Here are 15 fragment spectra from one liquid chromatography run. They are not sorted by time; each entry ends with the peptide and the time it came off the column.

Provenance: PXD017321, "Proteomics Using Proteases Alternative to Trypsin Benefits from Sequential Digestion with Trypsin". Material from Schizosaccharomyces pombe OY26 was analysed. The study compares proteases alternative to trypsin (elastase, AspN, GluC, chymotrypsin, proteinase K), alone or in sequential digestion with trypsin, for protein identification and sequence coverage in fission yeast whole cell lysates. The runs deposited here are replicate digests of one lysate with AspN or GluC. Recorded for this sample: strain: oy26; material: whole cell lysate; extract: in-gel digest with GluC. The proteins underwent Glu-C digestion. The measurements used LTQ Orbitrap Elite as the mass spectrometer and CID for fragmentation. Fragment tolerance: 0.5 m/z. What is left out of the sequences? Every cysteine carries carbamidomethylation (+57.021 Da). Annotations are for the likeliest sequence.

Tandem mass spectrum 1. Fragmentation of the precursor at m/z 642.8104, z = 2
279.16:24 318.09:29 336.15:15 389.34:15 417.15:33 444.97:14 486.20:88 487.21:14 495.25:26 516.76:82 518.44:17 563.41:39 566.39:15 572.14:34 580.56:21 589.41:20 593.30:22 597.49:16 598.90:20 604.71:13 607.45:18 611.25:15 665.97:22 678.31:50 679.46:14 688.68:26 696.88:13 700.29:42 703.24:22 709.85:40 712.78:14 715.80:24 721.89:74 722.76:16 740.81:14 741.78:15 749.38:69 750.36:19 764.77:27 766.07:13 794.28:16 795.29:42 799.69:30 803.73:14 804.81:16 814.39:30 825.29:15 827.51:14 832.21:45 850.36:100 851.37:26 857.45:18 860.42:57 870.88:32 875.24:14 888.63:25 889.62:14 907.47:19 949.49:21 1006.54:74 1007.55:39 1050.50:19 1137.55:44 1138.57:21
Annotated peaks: 279.16 -> y2, 563.41 -> y5, 678.31 -> y6, 749.38 -> y7, 850.36 -> y8, 949.49 -> y9, 1050.50 -> y10, 336.15 -> b3, 907.47 -> b9, 1006.54 -> b10, 1137.55 -> b11, 318.09 -> b3-H2O, 417.15 -> b4-H2O, 607.45 -> y11++ or b6, 679.46 -> y6 iso1, 750.36 -> y7 iso1, 851.37 -> y8 iso1, 1007.55 -> b10 iso1, 1138.57 -> b11 iso1
Proposed peptides:
1. AYTVTADGKVME	very high, 99%
tR = 64.6 min

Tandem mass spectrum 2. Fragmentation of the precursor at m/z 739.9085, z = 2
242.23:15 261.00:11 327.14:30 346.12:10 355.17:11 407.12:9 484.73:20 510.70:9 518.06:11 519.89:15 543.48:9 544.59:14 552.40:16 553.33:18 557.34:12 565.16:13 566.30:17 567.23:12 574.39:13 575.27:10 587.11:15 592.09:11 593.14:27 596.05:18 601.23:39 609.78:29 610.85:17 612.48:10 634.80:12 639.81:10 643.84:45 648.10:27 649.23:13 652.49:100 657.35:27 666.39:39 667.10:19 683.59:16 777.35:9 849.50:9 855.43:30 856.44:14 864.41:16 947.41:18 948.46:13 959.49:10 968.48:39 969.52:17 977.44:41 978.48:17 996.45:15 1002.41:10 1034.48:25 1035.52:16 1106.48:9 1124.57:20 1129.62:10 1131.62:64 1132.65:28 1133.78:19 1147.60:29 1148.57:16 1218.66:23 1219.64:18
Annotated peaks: 261.00 -> y2, 996.45 -> y8, 1124.57 -> y9, 683.59 -> y12++, 242.23 -> b3, 355.17 -> b4, 855.43 -> b8, 968.48 -> b9, 1131.62 -> b10, 1218.66 -> b11, 666.39 -> b12++, 327.14 -> a4, 856.44 -> b8 iso1, 969.52 -> b9 iso1, 1132.65 -> b10 iso1
Proposed peptides:
1. LAGIKKEDLYSIE	very high, 99%
tR = 72.4 min

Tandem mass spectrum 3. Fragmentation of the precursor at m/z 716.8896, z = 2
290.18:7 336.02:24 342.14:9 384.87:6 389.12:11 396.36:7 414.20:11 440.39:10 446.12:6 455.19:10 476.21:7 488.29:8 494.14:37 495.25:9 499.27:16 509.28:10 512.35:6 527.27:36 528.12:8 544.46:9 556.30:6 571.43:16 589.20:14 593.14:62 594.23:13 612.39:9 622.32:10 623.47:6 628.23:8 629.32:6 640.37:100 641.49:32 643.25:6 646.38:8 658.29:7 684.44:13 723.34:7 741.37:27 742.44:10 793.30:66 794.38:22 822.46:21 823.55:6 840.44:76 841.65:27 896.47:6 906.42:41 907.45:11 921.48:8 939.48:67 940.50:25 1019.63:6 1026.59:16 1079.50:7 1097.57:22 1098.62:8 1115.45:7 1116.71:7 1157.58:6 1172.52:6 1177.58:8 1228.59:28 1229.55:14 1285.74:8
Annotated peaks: 336.02 -> y3, 494.14 -> y5, 593.14 -> y6, 793.30 -> y8, 906.42 -> y9, 414.20 -> b4, 527.27 -> b5, 640.37 -> b6, 741.37 -> b7, 840.44 -> b8, 939.48 -> b9, 1026.59 -> b10, 1097.57 -> b11, 1228.59 -> b12, 1285.74 -> b13, 643.25 -> b13++, 389.12 -> y4-H2O, 476.21 -> y5-H2O, 509.28 -> b5-H2O, 622.32 -> b6-H2O, 723.34 -> b7-H2O, 822.46 -> b8-H2O, 921.48 -> b9-H2O, 1079.50 -> b11-H2O, 499.27 -> a5, 612.39 -> a6, 495.25 -> y5 iso1, 528.12 -> b5 iso1, 594.23 -> y6 iso1, 623.47 -> b6-H2O iso1, 641.49 -> b6 iso1, 742.44 -> b7 iso1, 794.38 -> y8 iso1, 907.45 -> y9 iso1, 940.50 -> b9 iso1, 1098.62 -> b11 iso1
Proposed peptides:
1. GKDLIITVVSAMGE	very high, 99%
tR = 111.3 min

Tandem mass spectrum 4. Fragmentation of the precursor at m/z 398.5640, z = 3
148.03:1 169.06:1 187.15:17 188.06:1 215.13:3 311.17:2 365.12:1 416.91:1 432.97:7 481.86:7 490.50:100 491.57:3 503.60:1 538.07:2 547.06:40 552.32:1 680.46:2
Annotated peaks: 311.17 -> y2, 552.32 -> y4, 680.46 -> y5, 432.97 -> y7++, 490.50 -> y8++, 547.06 -> y9++, 215.13 -> b2, 187.15 -> a2
Proposed peptides:
1. TIDAIKKIYE	very high, 99%
tR = 65.1 min

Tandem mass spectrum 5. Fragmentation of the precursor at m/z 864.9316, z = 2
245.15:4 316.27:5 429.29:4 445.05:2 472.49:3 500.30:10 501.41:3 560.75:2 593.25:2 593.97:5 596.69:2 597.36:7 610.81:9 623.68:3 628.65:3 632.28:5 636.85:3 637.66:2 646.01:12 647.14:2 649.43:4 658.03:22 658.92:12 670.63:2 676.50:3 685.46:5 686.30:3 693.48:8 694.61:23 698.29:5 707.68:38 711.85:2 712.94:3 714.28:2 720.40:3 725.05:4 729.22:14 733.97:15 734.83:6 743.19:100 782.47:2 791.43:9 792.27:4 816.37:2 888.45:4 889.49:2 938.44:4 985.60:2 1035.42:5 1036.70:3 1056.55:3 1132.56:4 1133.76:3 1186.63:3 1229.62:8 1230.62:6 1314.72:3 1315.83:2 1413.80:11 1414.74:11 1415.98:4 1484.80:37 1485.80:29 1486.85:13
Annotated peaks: 316.27 -> y3, 938.44 -> y9, 1132.56 -> y11, 1229.62 -> y12, 729.22 -> y14++, 429.29 -> b5, 500.30 -> b6, 597.36 -> b7, 791.43 -> b9, 888.45 -> b10, 985.60 -> b11, 1056.55 -> b12, 1314.72 -> b14, 658.03 -> b14++, 1413.80 -> b15, 707.68 -> b15++, 1484.80 -> b16, 743.19 -> b16++, 676.50 -> b8-H2O, 733.97 -> b16-H2O++, 501.41 -> b6 iso1, 792.27 -> b9 iso1, 889.49 -> b10 iso1, 1133.76 -> y11 iso1, 1230.62 -> y12 iso1, 1315.83 -> b14 iso1, 1414.74 -> b15 iso1, 1485.80 -> b16 iso1
Proposed peptides:
1. GTGGRAPPPPPAEEVAPE	very high, 99%
tR = 60.3 min

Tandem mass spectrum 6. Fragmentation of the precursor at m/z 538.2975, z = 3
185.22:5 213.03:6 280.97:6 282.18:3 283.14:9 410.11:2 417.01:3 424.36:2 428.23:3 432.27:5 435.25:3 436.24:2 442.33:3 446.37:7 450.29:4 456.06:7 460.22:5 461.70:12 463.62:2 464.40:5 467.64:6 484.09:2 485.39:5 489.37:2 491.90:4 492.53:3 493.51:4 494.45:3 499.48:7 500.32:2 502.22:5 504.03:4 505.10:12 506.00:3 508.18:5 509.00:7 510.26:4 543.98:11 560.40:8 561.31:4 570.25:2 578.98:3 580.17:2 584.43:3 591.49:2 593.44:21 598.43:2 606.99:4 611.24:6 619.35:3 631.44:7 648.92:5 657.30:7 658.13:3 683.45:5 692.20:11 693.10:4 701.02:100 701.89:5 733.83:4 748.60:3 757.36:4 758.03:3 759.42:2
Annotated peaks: 432.27 -> y3, 560.40 -> y4, 631.44 -> y5, 759.42 -> y6, 543.98 -> y9++, 593.44 -> y10++, 701.02 -> y12++, 598.43 -> b6, 692.20 -> y12-H2O++, 461.70 -> y12-H2O+++, 283.14 -> b3-NH3, 561.31 -> y4 iso1
Proposed peptides:
1. VLSQVAKQQAQQRE	very high, 99%
tR = 42.2 min

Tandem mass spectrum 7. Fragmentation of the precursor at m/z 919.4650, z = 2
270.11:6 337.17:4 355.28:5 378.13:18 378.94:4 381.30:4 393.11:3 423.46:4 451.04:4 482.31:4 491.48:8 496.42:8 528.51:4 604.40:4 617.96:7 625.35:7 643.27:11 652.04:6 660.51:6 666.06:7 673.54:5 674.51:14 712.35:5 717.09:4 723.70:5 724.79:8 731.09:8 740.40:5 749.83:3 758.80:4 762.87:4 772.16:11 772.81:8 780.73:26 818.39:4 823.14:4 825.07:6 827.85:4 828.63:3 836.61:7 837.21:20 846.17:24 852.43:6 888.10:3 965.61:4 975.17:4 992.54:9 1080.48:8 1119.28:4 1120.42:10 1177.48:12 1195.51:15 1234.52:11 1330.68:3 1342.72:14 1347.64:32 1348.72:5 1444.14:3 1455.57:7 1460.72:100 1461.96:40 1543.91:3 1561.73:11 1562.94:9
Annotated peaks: 378.13 -> y3, 604.40 -> y5, 1080.48 -> y9, 1195.51 -> y10, 1342.72 -> y11, 270.11 -> b3, 643.27 -> b6, 992.54 -> b9, 1120.42 -> b10, 1234.52 -> b11, 1347.64 -> b12, 674.51 -> b12++, 1460.72 -> b13, 1561.73 -> b14, 846.17 -> b15++, 1177.48 -> y10-H2O, 625.35 -> b6-H2O, 740.40 -> b7-H2O, 1330.68 -> b12-NH3, 355.28 -> a4, 378.94 -> y3 iso1, 1348.72 -> b12 iso1
Proposed peptides:
1. DGPILFDFSKNLITEE	very high, 99%
tR = 130.0 min

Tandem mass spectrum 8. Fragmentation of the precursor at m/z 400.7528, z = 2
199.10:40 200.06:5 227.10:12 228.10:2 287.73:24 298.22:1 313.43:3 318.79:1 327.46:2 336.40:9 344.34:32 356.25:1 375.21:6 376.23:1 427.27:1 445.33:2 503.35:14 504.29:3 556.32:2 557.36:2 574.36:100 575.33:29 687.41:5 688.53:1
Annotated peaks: 375.21 -> y3, 503.35 -> y4, 574.36 -> y5, 287.73 -> y5++, 687.41 -> y6, 344.34 -> y6++, 227.10 -> b2, 298.22 -> b3, 327.46 -> b6++, 199.10 -> a2, 376.23 -> y3 iso1, 504.29 -> y4 iso1, 575.33 -> y5 iso1, 688.53 -> y6 iso1
Proposed peptides:
1. LIAKRAE	very high, 98%
tR = 29.7 min

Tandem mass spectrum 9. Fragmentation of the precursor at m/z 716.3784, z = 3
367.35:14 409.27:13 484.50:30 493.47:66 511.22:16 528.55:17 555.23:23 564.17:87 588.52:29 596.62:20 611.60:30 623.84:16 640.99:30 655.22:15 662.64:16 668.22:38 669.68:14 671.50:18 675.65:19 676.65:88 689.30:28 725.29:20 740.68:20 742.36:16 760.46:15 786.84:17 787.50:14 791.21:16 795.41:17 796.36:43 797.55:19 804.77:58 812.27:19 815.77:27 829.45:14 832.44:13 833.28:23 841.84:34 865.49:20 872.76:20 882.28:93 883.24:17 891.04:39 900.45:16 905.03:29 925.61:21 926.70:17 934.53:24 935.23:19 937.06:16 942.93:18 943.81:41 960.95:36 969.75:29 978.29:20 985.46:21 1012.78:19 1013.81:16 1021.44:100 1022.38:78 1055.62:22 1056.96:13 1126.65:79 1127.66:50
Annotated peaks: 668.22 -> y7, 725.29 -> y8, 796.36 -> y9, 1021.44 -> y12, 804.77 -> y18++, 960.95 -> y21++, 1055.62 -> b10, 528.55 -> b10++, 1126.65 -> b11, 564.17 -> b11++, 640.99 -> b13++, 676.65 -> b14++, 740.68 -> b16++, 791.21 -> b17++, 841.84 -> b18++, 891.04 -> b19++, 934.53 -> b20++, 978.29 -> b21++, 409.27 -> b4-H2O, 925.61 -> b20-H2O++, 797.55 -> y9 iso1, 1022.38 -> y12 iso1, 1127.66 -> b11 iso1
Proposed peptides:
1. LLISLAKDSNAPGAAGTTVSSSS	very high, 99%
tR = 84.8 min

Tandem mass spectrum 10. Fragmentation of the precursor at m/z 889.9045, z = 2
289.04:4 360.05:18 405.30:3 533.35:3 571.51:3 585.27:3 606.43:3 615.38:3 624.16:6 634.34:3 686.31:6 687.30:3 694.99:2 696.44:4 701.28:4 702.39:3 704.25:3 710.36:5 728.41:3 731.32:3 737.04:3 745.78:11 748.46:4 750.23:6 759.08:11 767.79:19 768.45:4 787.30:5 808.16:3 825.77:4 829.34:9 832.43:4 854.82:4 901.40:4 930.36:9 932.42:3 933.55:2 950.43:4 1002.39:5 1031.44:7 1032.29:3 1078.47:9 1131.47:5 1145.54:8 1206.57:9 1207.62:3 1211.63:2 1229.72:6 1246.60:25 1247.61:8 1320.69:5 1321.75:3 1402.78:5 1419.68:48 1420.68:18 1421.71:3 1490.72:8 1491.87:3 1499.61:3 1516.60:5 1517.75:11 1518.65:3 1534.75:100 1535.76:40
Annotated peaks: 360.05 -> y3, 701.28 -> y6, 829.34 -> y7, 930.36 -> y8, 1031.44 -> y9, 1145.54 -> y10, 1246.60 -> y11, 1490.72 -> y13, 745.78 -> y13++, 289.04 -> b3, 533.35 -> b5, 634.34 -> b6, 950.43 -> b9, 1078.47 -> b10, 1206.57 -> b11, 1320.69 -> b12, 1419.68 -> b13, 1534.75 -> b14, 767.79 -> b14++, 731.32 -> b7-NH3, 832.43 -> b8-NH3, 932.42 -> b9-H2O, 1402.78 -> b13-NH3, 1516.60 -> b14-H2O, 1517.75 -> b14-NH3, 759.08 -> b14-H2O++, 933.55 -> b9-H2O iso1, 1032.29 -> y9 iso1, 1207.62 -> b11 iso1, 1247.61 -> y11 iso1, 1321.75 -> b12 iso1, 1420.68 -> b13 iso1, 1491.87 -> y13 iso1, 1518.65 -> b14-NH3 iso1, 1535.76 -> b14 iso1
Proposed peptides:
1. AGCPFTNTTKQNVDPE	very high, 99%
tR = 60.6 min

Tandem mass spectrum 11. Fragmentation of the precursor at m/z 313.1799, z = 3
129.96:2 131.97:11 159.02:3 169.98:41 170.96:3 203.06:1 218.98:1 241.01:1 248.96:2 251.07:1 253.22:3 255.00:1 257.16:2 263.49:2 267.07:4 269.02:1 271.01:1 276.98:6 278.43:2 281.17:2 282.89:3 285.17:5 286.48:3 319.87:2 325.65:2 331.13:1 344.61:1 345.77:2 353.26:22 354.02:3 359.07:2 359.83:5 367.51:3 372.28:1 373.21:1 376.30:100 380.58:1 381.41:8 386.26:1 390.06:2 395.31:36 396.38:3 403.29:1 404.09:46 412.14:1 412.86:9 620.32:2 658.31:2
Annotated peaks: 131.97 -> y1, 376.30 -> y6++, 404.09 -> b6++
Proposed peptides:
1. WTRKYAI	very high, 99%
tR = 46.9 min

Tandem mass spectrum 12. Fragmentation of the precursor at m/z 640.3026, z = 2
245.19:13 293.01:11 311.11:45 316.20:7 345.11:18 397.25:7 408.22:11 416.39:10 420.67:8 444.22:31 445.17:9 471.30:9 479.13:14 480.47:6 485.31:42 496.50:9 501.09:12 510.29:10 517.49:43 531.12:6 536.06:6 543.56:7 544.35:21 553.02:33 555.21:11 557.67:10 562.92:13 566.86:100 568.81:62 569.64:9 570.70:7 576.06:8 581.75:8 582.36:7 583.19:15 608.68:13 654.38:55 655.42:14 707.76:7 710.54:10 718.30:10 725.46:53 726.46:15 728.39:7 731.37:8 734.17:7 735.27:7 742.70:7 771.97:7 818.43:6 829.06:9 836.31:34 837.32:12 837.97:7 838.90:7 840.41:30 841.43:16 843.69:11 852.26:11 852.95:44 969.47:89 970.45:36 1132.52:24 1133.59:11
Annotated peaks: 311.11 -> y2, 555.21 -> y4, 836.31 -> y7, 345.11 -> b3, 444.22 -> b4, 654.38 -> b6, 725.46 -> b7, 840.41 -> b8, 420.67 -> b8++, 969.47 -> b9, 485.31 -> b9++, 1132.52 -> b10, 566.86 -> b10++, 293.01 -> y2-H2O, 818.43 -> y7-H2O, 445.17 -> b4 iso1, 655.42 -> b6 iso1, 726.46 -> b7 iso1, 837.32 -> y7 iso1, 841.43 -> b8 iso1, 970.45 -> b9 iso1, 1133.59 -> b10 iso1
Proposed peptides:
1. MGRVPIADEYE	very high, 99%
tR = 71.6 min

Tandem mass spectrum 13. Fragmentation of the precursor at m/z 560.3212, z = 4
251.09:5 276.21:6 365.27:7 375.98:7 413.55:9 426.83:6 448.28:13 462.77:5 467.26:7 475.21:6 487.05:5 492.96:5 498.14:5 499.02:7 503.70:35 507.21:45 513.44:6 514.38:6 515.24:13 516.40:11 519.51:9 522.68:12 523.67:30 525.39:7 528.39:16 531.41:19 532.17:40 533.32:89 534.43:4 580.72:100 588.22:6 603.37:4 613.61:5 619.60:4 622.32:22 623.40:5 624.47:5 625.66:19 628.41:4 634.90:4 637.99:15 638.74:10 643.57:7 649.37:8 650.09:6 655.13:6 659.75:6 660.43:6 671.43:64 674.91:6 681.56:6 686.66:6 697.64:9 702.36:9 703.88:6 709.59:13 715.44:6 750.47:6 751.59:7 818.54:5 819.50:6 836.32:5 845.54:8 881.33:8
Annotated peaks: 622.32 -> y5, 750.47 -> y6, 580.72 -> y10++, 637.99 -> y11++, 702.36 -> y12++, 751.59 -> y13++, 845.54 -> y15++, 625.66 -> y17+++, 671.43 -> y18+++, 365.27 -> b3, 533.32 -> y4-H2O, 531.41 -> b10-H2O++ or b5-H2O, 534.43 -> y4-H2O iso1, 623.40 -> y5 iso1
Proposed peptides:
1. LNHLASTVKDPLAKKAFQKE	very high, 99%
tR = 51.8 min

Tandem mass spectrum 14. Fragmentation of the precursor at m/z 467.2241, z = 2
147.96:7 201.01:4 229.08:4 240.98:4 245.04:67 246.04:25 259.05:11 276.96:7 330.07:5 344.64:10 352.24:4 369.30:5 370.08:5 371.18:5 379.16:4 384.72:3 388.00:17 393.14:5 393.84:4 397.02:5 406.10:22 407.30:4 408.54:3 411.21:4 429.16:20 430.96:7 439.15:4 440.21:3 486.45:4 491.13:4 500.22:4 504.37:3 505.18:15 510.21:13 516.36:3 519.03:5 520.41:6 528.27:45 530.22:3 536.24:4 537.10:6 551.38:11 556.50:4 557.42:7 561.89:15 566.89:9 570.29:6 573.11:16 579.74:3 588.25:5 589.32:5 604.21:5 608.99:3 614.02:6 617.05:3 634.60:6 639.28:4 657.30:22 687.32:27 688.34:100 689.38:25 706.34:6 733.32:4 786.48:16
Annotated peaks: 147.96 -> y1, 406.10 -> y3, 505.18 -> y4, 604.21 -> y5, 733.32 -> y6, 201.01 -> b2, 330.07 -> b3, 429.16 -> b4, 528.27 -> b5, 657.30 -> b6, 786.48 -> b7, 259.05 -> y2-H2O, 388.00 -> y3-H2O, 411.21 -> b4-H2O, 510.21 -> b5-H2O, 639.28 -> b6-H2O, 500.22 -> a5
Proposed peptides:
1. TVEVVEEE	very high, 99%
tR = 63.9 min

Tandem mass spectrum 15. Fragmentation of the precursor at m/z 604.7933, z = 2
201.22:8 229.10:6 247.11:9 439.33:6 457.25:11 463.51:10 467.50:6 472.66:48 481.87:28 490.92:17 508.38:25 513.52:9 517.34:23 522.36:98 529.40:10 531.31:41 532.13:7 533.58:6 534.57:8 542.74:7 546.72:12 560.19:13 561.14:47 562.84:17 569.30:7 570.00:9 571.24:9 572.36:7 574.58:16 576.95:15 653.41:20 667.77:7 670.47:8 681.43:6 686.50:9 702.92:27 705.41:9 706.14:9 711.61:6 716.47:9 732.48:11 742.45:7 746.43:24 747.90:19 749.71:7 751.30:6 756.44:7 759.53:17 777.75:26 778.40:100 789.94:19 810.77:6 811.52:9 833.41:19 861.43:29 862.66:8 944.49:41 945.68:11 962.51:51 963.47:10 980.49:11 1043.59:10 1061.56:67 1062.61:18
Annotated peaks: 247.11 -> y2, 746.43 -> y7, 980.49 -> y9, 490.92 -> y9++, 463.51 -> b4, 560.19 -> b5, 732.48 -> b7, 861.43 -> b8, 962.51 -> b9, 1061.56 -> b10, 531.31 -> b10++, 944.49 -> b9-H2O, 1043.59 -> b10-H2O, 201.22 -> a2, 481.87 -> b9++ or y9-H2O++, 945.68 -> b9-H2O iso1, 963.47 -> b9 iso1, 1062.61 -> b10 iso1
Proposed peptides:
1. DLPHPTAETVE	very high, 99%
tR = 70.0 min